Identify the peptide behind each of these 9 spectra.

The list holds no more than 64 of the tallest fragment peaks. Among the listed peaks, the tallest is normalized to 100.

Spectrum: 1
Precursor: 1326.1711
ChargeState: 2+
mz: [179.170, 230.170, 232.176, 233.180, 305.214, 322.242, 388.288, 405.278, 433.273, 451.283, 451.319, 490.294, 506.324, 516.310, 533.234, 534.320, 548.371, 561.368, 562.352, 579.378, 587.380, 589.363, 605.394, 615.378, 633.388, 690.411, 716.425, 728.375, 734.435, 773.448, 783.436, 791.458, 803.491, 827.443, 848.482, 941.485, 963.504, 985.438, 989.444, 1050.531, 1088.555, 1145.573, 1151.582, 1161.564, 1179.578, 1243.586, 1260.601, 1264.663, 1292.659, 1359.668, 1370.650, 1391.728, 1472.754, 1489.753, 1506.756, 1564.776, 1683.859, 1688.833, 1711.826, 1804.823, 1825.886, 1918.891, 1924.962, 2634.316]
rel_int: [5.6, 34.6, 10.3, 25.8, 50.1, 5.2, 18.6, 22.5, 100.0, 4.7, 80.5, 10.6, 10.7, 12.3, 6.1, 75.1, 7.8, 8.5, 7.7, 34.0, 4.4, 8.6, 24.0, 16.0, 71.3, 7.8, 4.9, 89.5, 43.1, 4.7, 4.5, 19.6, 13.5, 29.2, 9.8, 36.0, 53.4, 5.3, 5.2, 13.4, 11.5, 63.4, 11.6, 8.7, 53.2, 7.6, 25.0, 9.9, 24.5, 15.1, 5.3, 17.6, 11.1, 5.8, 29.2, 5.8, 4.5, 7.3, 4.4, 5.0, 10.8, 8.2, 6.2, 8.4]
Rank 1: [+304.2071]-QTVTGGDSEIVDGFNVC[+45.9877]QK[+304.2071]
Confidence: 90%
What each peak is: {"305.214": "tag ion", "405.278": "a_1+", "433.273": "b_1+", "451.319": "y_1+", "506.324": "a_2+", "516.310": "b_2-H2O+", "534.320": "b_2+", "561.368": "y_2-H2O+", "562.352": "y_2-NH3+", "579.378": "y_2+", "605.394": "a_3+", "615.378": "b_3-H2O+", "633.388": "b_3+", "716.425": "b_4-H2O+", "728.375": "y_3+", "734.435": "b_4+", "773.448": "b_5-H2O+", "791.458": "b_5+", "827.443": "y_4+", "848.482": "b_6+", "941.485": "y_5+", "963.504": "b_7+", "1050.531": "b_8+", "1088.555": "y_6+", "1145.573": "y_7+", "1151.582": "a_9+", "1161.564": "b_9-H2O+", "1179.578": "b_9+", "1243.586": "y_8-NH3+", "1260.601": "y_8+", "1264.663": "a_10+", "1292.659": "b_10+", "1359.668": "y_9+", "1391.728": "b_11+", "1472.754": "y_10+", "1506.756": "b_12+", "1688.833": "y_12+"}

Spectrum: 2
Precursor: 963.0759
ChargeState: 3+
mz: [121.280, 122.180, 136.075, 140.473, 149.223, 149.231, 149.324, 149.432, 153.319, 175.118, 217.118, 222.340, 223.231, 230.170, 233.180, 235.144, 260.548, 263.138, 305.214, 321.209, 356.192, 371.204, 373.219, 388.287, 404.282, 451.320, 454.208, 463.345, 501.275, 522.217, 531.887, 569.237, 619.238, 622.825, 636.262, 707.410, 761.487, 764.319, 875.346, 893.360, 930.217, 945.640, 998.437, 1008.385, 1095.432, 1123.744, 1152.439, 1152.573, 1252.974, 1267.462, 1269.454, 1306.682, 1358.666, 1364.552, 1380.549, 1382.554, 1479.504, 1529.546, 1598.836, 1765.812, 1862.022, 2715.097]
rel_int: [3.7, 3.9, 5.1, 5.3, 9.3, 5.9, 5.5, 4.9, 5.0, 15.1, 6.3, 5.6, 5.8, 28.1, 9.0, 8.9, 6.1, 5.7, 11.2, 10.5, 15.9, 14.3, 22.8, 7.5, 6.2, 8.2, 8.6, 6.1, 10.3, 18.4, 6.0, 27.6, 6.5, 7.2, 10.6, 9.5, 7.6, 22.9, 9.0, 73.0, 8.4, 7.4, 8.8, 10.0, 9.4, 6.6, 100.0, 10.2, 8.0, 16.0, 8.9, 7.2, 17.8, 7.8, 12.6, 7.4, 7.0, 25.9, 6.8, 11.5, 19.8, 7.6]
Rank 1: [+304.2071]-C[+45.9877]DK[+304.2071]QNDC[+45.9877]LDGSDEQNC[+45.9877]PTR
Confidence: 90%
What each peak is: {"175.118": "y_1+", "305.214": "tag ion", "356.192": "y_3-NH3+", "373.219": "y_3+", "454.208": "b_1+", "501.275": "b_3++", "522.217": "y_4+", "569.237": "b_2+", "619.238": "y_5-NH3+", "636.262": "y_5+", "764.319": "y_6+", "875.346": "y_7-H2O+", "893.360": "y_7+", "1008.385": "y_8+", "1152.439": "y_10+", "1267.462": "y_11+", "1358.666": "b_6+", "1380.549": "y_12+", "1529.546": "y_13+"}

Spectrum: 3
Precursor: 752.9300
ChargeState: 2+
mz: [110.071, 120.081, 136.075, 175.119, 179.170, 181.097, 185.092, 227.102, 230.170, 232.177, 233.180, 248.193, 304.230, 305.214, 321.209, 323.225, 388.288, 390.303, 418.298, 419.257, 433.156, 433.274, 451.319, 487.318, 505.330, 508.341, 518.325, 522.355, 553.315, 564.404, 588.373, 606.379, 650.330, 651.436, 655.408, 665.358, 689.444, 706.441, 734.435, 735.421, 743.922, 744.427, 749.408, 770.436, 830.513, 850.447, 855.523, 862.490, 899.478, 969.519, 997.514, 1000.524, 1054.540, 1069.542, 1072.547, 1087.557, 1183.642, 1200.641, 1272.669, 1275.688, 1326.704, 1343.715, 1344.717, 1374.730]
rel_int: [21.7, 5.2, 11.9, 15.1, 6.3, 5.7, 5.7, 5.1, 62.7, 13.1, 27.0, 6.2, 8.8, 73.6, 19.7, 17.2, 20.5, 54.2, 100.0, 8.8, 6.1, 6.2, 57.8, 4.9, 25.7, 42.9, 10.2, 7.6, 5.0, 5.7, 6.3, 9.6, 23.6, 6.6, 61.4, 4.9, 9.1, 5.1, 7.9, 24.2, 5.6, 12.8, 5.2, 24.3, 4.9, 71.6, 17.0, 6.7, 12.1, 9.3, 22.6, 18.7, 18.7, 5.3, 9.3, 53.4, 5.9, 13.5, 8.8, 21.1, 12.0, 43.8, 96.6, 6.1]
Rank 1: [+304.2071]-ISTEDFGK[+304.2071]
Confidence: 99%
What each peak is: {"120.081": "F immonium", "305.214": "tag ion", "390.303": "a_1+", "418.298": "b_1+", "433.156": "int. STED", "451.319": "y_1+", "487.318": "b_2-H2O+", "505.330": "b_2+", "508.341": "y_2+", "606.379": "b_3+", "655.408": "y_3+", "735.421": "b_4+", "743.922": "parent-H2O++", "770.436": "y_4+", "850.447": "b_5+", "899.478": "y_5+", "969.519": "a_6+", "997.514": "b_6+", "1000.524": "y_6+", "1054.540": "b_7+", "1069.542": "y_7-H2O+", "1087.557": "y_7+"}

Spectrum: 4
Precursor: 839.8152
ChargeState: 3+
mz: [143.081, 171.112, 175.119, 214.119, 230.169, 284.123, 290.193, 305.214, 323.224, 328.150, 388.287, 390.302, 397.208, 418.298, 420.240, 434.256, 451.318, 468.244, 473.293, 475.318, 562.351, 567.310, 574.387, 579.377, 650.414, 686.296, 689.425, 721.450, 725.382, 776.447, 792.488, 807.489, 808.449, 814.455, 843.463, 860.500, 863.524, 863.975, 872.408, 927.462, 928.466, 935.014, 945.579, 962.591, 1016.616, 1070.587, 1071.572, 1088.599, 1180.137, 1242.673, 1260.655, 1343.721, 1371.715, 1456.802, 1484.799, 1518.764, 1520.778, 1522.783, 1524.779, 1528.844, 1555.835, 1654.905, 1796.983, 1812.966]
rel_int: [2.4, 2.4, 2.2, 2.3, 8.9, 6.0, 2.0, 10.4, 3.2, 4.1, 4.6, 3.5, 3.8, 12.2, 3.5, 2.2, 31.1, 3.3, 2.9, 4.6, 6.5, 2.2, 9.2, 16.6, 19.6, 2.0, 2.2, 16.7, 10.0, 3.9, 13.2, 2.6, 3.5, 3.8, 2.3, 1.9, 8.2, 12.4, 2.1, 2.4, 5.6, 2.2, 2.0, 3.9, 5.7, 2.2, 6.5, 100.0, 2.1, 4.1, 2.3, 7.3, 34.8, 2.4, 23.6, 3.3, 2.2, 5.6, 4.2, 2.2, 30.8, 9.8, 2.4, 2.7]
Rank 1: [+304.2071]-LRDGNLDPGELAVAAAAQK[+304.2071]
Confidence: 99%
What each peak is: {"143.081": "int. AA", "171.112": "int. AV", "214.119": "int. AAA", "284.123": "int. PGE", "290.193": "y_2++", "305.214": "tag ion", "390.302": "a_1+", "397.208": "int. PGEL", "418.298": "b_1+", "451.318": "y_1+", "468.244": "int. PGELA", "562.351": "y_2-NH3+", "567.310": "int. PGELAV", "579.377": "y_2+", "650.414": "y_3+", "689.425": "b_3+", "721.450": "y_4+", "792.488": "y_5+", "843.463": "b_5-NH3+", "863.524": "y_6+", "962.591": "y_7+", "1070.587": "b_7-H2O+", "1071.572": "b_7-NH3+", "1088.599": "b_7+", "1242.673": "b_9+", "1343.721": "a_10+", "1371.715": "b_10+", "1456.802": "a_11+", "1484.799": "b_11+", "1555.835": "b_12+", "1654.905": "b_13+", "1796.983": "b_15+"}

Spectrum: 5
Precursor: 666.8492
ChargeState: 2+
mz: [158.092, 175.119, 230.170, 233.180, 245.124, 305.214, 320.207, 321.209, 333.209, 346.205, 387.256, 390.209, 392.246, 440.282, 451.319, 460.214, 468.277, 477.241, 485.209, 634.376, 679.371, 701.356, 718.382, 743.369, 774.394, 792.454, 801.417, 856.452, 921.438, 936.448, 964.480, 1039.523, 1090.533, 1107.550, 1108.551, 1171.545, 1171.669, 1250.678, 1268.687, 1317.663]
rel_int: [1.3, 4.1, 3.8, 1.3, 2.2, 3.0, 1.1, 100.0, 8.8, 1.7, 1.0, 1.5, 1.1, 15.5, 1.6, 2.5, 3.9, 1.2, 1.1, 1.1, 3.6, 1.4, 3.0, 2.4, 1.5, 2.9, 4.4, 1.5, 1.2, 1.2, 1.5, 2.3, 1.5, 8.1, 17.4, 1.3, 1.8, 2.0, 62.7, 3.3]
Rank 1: [+304.2071]-YM[+15.9949]GALSQSR
Confidence: 90%
What each peak is: {"158.092": "y_1-NH3+", "175.119": "y_1+", "245.124": "y_2-NH3+", "305.214": "tag ion", "390.209": "y_3+", "440.282": "a_1+", "460.214": "y_4-NH3+", "468.277": "b_1+", "477.241": "y_4+", "679.371": "b_4-CH4SO+", "701.356": "y_7-NH3+", "718.382": "y_7+", "743.369": "b_4+", "792.454": "b_5-CH4SO+", "801.417": "y_8-CH4SO+", "856.452": "b_5+"}

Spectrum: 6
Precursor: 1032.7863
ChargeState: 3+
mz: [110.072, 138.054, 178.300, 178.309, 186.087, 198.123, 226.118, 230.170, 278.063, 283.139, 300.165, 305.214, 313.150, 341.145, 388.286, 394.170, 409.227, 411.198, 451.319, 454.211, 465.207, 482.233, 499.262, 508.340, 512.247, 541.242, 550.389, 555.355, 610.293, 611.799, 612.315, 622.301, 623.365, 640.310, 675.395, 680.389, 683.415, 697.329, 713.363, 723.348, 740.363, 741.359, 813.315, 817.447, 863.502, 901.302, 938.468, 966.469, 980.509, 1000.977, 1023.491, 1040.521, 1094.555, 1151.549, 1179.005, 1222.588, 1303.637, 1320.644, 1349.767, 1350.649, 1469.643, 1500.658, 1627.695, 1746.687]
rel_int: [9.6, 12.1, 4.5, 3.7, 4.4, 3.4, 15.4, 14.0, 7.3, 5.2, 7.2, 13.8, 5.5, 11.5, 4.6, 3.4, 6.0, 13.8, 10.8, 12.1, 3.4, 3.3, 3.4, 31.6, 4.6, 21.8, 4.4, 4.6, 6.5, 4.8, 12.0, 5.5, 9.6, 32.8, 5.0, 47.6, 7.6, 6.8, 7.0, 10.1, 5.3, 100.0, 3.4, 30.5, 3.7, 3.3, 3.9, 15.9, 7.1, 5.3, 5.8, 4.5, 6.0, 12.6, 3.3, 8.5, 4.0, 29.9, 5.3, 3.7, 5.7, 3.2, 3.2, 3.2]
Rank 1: [+304.2071]-C[+45.9877]SVTPQGQAQC[+45.9877]QC[+45.9877]PENYHGDGK[+304.2071]
Confidence: 90%
What each peak is: {"110.072": "H immonium", "186.087": "int. QG", "198.123": "int. PQ-CO", "226.118": "int. PQ", "278.063": "int. QC[+45.9877]", "283.139": "int. PQG", "305.214": "tag ion", "341.145": "int. PEN", "409.227": "y_5++", "411.198": "int. PQGQ", "451.319": "y_1+", "454.211": "b_1+", "482.233": "int. PQGQA", "508.340": "y_2+", "541.242": "b_2+", "610.293": "int. PQGQAQ", "612.315": "a_3+", "622.301": "b_3-H2O+", "623.365": "y_3+", "640.310": "b_3+", "680.389": "y_4+", "713.363": "a_4+", "723.348": "b_4-H2O+", "741.359": "b_4+", "817.447": "y_5+", "938.468": "a_6+", "966.469": "b_6+", "980.509": "y_6+", "1023.491": "b_7+", "1094.555": "y_7+", "1151.549": "b_8+", "1222.588": "b_9+", "1320.644": "y_9+", "1350.649": "b_10+", "1469.643": "y_10+", "1627.695": "b_12+", "1746.687": "y_12+"}

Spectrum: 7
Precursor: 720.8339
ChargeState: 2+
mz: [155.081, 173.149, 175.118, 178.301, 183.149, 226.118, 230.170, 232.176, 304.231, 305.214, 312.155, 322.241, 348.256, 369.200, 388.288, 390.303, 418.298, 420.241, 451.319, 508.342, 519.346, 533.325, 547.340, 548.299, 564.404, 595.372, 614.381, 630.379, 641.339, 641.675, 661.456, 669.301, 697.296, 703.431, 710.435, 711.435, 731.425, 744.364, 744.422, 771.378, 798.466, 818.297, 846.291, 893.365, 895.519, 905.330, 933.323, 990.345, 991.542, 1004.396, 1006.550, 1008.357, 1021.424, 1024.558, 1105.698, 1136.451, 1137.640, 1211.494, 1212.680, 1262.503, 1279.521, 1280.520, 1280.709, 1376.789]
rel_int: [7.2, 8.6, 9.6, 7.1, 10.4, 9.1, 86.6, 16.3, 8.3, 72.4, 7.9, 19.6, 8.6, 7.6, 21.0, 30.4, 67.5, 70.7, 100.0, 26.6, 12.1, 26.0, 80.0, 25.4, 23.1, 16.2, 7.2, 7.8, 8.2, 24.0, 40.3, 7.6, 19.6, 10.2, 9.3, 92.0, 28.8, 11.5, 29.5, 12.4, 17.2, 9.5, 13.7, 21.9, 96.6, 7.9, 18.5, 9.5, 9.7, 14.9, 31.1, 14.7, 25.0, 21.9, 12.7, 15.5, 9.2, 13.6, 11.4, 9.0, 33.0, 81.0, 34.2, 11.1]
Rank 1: [+304.2071]-DQC[+45.9877]C[+45.9877]SGK[+304.2071]
Confidence: 90%
What each peak is: {"305.214": "tag ion", "420.241": "b_1+", "451.319": "y_1+", "508.342": "y_2+", "548.299": "b_2+", "595.372": "y_3+", "669.301": "a_3+", "697.296": "b_3+", "744.364": "y_4+", "818.297": "a_4+", "846.291": "b_4+", "893.365": "y_5+", "905.330": "a_5+", "933.323": "b_5+", "990.345": "b_6+", "1004.396": "y_6-NH3+", "1021.424": "y_6+"}

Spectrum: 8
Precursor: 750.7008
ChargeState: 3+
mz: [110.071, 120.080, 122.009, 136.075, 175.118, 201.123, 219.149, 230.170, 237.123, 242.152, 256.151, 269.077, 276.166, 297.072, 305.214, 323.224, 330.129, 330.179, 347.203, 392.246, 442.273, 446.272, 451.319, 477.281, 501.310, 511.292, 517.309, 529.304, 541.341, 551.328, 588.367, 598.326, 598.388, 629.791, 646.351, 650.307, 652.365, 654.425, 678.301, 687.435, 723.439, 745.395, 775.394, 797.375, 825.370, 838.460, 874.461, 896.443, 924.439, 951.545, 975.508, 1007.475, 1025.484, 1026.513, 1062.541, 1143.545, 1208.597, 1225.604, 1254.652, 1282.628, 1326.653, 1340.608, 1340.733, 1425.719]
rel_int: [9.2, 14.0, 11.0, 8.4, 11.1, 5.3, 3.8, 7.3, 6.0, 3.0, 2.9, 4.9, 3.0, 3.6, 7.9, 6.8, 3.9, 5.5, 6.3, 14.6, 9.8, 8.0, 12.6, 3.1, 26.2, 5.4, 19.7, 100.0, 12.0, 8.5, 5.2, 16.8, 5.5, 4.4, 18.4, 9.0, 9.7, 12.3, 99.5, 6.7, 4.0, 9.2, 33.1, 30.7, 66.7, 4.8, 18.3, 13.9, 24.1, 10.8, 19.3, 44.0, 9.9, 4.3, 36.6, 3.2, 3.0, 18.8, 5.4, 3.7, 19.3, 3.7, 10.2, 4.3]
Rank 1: [+304.2071]-SHC[+45.9877]FVTYSTVEEAVATR
Confidence: 90%
What each peak is: {"110.071": "H immonium", "120.080": "F immonium", "136.075": "Y immonium", "175.118": "y_1+", "201.123": "int. VT", "242.152": "int. AVA", "256.151": "b_2-H2O++", "269.077": "int. C[+45.9877]F-CO", "276.166": "y_2+", "297.072": "int. C[+45.9877]F", "305.214": "tag ion", "330.129": "int. EEA", "330.179": "y_3-NH3+", "347.203": "y_3+", "392.246": "b_1+", "446.272": "y_4+", "501.310": "a_2+", "511.292": "b_2-H2O+", "517.309": "y_5+", "529.304": "b_2+", "646.351": "y_6+", "650.307": "a_3+", "678.301": "b_3+", "775.394": "y_7+", "797.375": "a_4+", "825.370": "b_4+", "874.461": "y_8+", "896.443": "a_5+", "924.439": "b_5+", "975.508": "y_9+", "1007.475": "b_6-H2O+", "1025.484": "b_6+", "1062.541": "y_10+", "1225.604": "y_11+", "1326.653": "y_12+", "1425.719": "y_13+"}

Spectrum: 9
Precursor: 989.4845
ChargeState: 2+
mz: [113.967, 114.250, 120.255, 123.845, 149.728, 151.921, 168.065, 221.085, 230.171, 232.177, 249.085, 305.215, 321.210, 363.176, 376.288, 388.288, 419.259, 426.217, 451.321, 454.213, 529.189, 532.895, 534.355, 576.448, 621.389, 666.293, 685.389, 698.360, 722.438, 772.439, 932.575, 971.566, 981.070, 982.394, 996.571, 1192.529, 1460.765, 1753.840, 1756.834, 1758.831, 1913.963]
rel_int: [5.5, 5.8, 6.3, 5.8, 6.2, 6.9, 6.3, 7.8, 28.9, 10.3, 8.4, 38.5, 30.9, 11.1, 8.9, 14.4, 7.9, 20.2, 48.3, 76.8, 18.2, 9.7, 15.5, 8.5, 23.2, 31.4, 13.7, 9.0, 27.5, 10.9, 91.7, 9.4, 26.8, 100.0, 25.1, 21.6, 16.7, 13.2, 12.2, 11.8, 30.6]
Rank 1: [+304.2071]-C[+45.9877]PDNSDPLTSM[+15.9949]K[+304.2071]
Confidence: 90%
What each peak is: {"305.215": "tag ion", "426.217": "a_1+", "451.321": "y_1+", "454.213": "b_1+", "529.189": "int. PDNSD", "534.355": "y_2-CH4SO+", "621.389": "y_3-CH4SO+", "666.293": "b_3+", "685.389": "y_3+", "722.438": "y_4-CH4SO+", "932.575": "y_6-CH4SO+", "982.394": "b_6+", "996.571": "y_6+", "1192.529": "b_8+", "1460.765": "y_11-CH4SO+"}

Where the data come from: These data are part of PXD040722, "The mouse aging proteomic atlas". Taxonomy: Mus musculus. The protein sample was treated with trypsin for digestion. The instrument in this experiment was Orbitrap Fusion Lumos.